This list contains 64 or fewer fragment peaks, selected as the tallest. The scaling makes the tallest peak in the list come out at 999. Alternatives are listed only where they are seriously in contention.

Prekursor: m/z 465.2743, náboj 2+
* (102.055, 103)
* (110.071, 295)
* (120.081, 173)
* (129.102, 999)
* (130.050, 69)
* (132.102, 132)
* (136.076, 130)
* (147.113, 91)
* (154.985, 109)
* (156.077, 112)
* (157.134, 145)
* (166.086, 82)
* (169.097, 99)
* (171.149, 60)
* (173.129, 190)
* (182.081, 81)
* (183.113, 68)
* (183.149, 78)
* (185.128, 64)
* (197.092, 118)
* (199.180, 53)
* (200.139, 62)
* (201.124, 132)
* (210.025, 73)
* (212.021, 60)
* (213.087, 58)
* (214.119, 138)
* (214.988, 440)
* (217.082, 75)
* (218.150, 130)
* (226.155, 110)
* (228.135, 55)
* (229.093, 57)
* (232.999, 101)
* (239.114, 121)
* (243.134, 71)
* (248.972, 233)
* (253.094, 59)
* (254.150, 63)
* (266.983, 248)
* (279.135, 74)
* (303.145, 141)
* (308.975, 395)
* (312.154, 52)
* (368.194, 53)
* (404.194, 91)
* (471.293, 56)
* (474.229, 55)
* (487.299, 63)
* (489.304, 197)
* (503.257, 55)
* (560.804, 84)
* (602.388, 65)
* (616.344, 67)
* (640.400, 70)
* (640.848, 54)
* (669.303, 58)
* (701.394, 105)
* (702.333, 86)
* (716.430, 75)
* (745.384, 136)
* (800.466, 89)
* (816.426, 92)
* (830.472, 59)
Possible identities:
  VNNLGTIAK (confidence 90%)
Modifications: none
Molecular formula: C40H72N12O13
Monoisotopic mass: 928.5342 Da
Bond coverage: 6 of 8
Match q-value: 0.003
Fragment matches: 129.102 y1-H2O | 489.304 y5 | 214.119 b2 | 201.124 y2-NH3 | 218.150 y2 | 197.092 b2-NH3 | 147.113 y1 | 716.430 y7 | 602.388 y6 | 200.139 y2-H2O | 830.472 y8 | 471.293 y5-H2O

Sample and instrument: Material from Caenorhabditis elegans was analysed. Cleavage enzyme: chymotrypsin.